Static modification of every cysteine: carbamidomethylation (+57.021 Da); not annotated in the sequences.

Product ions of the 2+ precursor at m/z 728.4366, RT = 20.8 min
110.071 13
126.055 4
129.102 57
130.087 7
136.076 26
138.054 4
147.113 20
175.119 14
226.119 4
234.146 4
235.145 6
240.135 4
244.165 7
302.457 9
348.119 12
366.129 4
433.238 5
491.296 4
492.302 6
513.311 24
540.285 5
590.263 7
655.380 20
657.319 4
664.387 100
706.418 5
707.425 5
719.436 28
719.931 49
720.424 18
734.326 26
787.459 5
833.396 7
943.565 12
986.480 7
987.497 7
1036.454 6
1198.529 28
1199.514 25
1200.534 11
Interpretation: KRLDRPLTLSEK
Reliability: fairly confident
Alternative assignments: nothing close
Elemental formula: C63H114N20O19; Protein match: Aconitate hydratase, mitochondrial (A0A7M7IW42); Position in protein: 62-73; Order not fixed by the main ion series: R2-D4, P6-E11
Explained peaks:
* 129.102 = y1-H2O
* 130.087 = y1-NH3
* 147.113 = y1
* 513.311 = b4
* 655.380 = b11^2
* 664.387 = y11^2
* 719.436 = prec-H2O^2
* 719.931 = prec-NH3^2
* 787.459 = y7
* 943.565 = y8

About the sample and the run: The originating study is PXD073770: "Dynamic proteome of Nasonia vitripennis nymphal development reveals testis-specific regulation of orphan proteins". The sample originates from Nasonia vitripennis. Proteins were cut into peptides with trypsin. The instrument in this experiment was Q Exactive HF.